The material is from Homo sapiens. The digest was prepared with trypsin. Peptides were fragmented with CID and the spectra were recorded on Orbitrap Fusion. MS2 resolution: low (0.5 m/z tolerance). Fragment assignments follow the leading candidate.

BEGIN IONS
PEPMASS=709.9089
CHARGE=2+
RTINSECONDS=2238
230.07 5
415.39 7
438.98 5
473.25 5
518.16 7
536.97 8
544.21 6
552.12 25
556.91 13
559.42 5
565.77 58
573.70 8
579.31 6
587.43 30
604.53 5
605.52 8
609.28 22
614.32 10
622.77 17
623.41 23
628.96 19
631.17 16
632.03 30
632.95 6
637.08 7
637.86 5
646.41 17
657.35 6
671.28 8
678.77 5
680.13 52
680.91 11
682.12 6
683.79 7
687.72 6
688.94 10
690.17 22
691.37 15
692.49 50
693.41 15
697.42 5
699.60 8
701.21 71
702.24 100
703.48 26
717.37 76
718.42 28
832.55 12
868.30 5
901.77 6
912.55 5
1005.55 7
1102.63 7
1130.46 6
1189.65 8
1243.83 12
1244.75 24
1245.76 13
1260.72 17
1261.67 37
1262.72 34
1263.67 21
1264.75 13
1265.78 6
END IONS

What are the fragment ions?
mz,ion
717.37,y7
701.21,p-H2O^2+
587.43,b1
718.42,y7 isotope
1244.75,b8
646.41,y6
1245.76,b8 isotope
832.55,y8
518.16,y5
1102.63,b6
559.42,a1

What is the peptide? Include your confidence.
[+229.1629]-K[+229.1629]DAQSNAAR
Posterior probability: 0.99
Other candidates: nothing close

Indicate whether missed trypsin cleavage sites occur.
1 altogether: after K1.

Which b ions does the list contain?
b1, b6 and b8.